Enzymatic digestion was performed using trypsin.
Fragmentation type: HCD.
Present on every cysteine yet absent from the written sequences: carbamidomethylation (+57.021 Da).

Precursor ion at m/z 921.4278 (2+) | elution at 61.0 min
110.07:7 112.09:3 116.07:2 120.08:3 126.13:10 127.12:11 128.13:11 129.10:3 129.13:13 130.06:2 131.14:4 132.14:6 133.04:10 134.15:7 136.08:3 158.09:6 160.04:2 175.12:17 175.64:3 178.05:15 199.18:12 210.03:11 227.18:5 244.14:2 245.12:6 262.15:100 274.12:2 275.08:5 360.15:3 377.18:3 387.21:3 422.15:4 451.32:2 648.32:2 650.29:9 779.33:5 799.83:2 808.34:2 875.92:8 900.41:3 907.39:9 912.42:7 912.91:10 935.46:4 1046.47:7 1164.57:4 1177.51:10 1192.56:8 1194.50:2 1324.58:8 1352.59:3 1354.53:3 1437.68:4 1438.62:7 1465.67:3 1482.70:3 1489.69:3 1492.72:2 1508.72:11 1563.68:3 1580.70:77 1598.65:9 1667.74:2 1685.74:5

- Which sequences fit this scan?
  LLCNFMRQECLDSR 99%

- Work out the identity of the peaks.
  [(112.09, "R-NH3 immonium"), (120.08, "F immonium"), (133.04, "C(cam) immonium"), (158.09, "y1-NH3"), (175.12, "y1"), (199.18, "a2"), (227.18, "b2"), (244.14, "y2-H2O"), (245.12, "y2-NH3"), (262.15, "y2"), (274.12, "LC internal"), (275.08, "CN internal"), (360.15, "y3-NH3"), (377.18, "y3"), (387.21, "b3"), (422.15, "CNF internal"), (648.32, "b5"), (650.29, "y5"), (779.33, "y6"), (799.83, "y12-NH3 2+"), (808.34, "y12 2+"), (907.39, "y7"), (912.42, "precursor-H2O 2+"), (912.91, "precursor-NH3 2+"), (935.46, "b7"), (1164.57, "a9"), (1177.51, "y9-NH3"), (1192.56, "b9"), (1324.58, "y10-NH3"), (1352.59, "b10"), (1437.68, "a11"), (1438.62, "y11-NH3"), (1465.67, "b11"), (1563.68, "b12-NH3"), (1580.70, "b12"), (1598.65, "y12-NH3"), (1667.74, "b13")]

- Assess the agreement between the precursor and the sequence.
  m/z (calc) = 921.4264; error = +1.5 ppm.

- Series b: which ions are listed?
  b2, b3, b5, b7, b9, b10, b11, b12 and b13.

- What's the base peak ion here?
  Peak m/z 262.15 -> y2: the last 2 residues (SR), charge 1+.

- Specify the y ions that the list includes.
  y1, y2, y3, y5, y6, y7 and y12.